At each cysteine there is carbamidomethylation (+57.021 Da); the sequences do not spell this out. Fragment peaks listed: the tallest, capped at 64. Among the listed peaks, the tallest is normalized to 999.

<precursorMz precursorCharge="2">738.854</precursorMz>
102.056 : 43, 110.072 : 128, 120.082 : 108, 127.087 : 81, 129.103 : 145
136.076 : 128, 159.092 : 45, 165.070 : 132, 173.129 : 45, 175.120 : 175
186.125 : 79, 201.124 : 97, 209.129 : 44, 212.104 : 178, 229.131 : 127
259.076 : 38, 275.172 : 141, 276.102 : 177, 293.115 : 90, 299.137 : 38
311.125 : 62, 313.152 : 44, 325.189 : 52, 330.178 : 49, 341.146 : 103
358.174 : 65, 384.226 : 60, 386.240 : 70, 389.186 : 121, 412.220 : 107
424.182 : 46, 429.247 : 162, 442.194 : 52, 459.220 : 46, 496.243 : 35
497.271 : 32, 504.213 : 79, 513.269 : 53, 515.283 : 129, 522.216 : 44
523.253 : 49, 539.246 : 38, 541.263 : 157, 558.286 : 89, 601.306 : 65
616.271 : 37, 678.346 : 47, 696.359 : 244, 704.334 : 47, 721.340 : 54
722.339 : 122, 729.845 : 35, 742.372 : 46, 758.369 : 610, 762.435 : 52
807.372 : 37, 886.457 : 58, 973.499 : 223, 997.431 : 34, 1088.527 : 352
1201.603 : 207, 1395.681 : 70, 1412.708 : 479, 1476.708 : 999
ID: M[+15.9949]QIDSKPEELDR 99%
Mods: oxidation on M1
Formula: C60H101N17O24S
Intensity explained: 45%
Bonds covered: 6 of 11
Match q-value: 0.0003
Observed mass: 1475.693 Da
Order not shown by the fragments: M1-Q2, P7-D11
Fragment ions:
precursor	1476.708
y6	758.369
y9	1088.527
y8	973.499
y10	1201.603
b2-CH4SO	212.104
b2	276.102
y1	175.120
b3	389.186
b4	504.213
y10 2+	601.306
y7	886.457
b3-CH4SO	325.189
Imm-E	102.056
b2-NH3	259.076
precursor-H2O 2+	729.845

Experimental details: Sampled organism(s): Enterobacter cloacae. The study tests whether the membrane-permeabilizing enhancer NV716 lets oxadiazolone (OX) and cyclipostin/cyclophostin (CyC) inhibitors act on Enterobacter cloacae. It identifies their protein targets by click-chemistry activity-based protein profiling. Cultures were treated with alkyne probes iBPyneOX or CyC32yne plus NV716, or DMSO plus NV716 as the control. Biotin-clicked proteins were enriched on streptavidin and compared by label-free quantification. Conditions of this sample: strain: ATCC 23355; material: cell lysate; extract: streptavidin enrichment of click-labelled proteins. Proteins were digested with trypsin. The spectra were recorded on Q Exactive Plus. The peak lists were processed by MaxQuant, which moves fragments of known charge to their 1+ m/z.